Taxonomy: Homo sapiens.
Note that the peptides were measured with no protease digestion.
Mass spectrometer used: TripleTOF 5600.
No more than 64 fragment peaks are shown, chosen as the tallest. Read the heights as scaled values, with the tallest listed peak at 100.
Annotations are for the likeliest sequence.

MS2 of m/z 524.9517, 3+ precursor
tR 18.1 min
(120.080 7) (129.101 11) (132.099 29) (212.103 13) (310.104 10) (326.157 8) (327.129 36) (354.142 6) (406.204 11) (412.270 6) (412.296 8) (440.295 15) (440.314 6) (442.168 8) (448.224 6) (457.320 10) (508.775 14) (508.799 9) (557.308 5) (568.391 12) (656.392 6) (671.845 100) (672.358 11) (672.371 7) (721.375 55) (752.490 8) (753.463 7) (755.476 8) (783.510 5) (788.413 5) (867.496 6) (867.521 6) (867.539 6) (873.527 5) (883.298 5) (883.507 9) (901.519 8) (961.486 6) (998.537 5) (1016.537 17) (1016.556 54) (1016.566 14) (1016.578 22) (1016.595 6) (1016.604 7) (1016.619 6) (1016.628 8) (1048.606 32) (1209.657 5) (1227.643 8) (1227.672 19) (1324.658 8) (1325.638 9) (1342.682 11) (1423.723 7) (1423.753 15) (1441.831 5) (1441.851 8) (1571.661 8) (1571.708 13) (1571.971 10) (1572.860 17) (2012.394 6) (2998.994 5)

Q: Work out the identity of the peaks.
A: 132.10 is y1, 212.10 is internal PN, 327.13 is internal DPN, 412.30 is a4, 440.30 is b4, 508.78 is b9++, 557.31 is y5, 568.39 is b5, 671.85 is b12++, 672.36 is b12++ 13C, 721.38 is b13++, 752.49 is b7-H2O, 753.46 is b7-NH3, 873.53 is a8, 883.51 is b8-H2O, 901.52 is b8, 998.54 is b9-H2O, 1016.56 is b9, 1209.66 is b11-H2O, 1227.64 is b11, 1324.66 is b12-H2O, 1325.64 is b12-NH3, 1342.68 is b12, 1423.72 is b13-H2O

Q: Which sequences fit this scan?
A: RGLLKTTMDPNDVI
Certainty: almost certain, 99%

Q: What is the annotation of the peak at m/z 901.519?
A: Peak m/z 901.519 -> b8: the first 8 residues (RGLLKTTM), charge 1+.